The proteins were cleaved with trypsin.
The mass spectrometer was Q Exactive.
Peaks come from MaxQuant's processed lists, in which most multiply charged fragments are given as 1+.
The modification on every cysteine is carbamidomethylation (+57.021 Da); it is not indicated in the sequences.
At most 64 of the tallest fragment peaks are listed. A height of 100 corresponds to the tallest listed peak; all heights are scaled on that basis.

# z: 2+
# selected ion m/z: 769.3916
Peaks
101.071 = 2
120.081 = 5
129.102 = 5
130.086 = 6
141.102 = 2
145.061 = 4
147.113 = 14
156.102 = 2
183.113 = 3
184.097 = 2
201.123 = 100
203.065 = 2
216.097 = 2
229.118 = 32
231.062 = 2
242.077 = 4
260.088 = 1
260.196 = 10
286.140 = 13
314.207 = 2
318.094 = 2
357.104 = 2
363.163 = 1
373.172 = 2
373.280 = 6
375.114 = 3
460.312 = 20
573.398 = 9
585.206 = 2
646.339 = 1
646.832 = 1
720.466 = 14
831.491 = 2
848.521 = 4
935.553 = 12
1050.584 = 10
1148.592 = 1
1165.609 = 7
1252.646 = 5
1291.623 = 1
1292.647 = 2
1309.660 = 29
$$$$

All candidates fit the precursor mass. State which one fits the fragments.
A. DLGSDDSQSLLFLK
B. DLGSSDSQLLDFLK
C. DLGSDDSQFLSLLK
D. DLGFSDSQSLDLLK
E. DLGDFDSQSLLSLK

Candidate C: DLGSDDSQFLSLLK. For the b and y ions, the match counts are 12 for A, 8 for B, 15 for C, 7 for D and 8 for E.

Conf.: 99%
Interpreted peaks: 101.071 imm Q, 120.081 imm F, 129.102 y1-H2O, 130.086 y1-NH3, 145.061 int. GS, 147.113 y1, 201.123 a2, 203.065 int. SD, 216.097 int. SQ, 229.118 b2, 231.062 int. DD, 242.077 int. GSD-H2O, 260.088 int. GSD, 260.196 y2, 286.140 b3, 314.207 int. LSL, 318.094 int. SDD, 363.163 int. SQF, 373.172 b4, 373.280 y3, 375.114 int. GSDD, 460.312 y4, 573.398 y5, 720.466 y6, 831.491 y7-NH3, 848.521 y7, 935.553 y8, 1050.584 y9, 1148.592 y10-NH3, 1165.609 y10, 1252.646 y11, 1292.647 y12-NH3, 1309.660 y12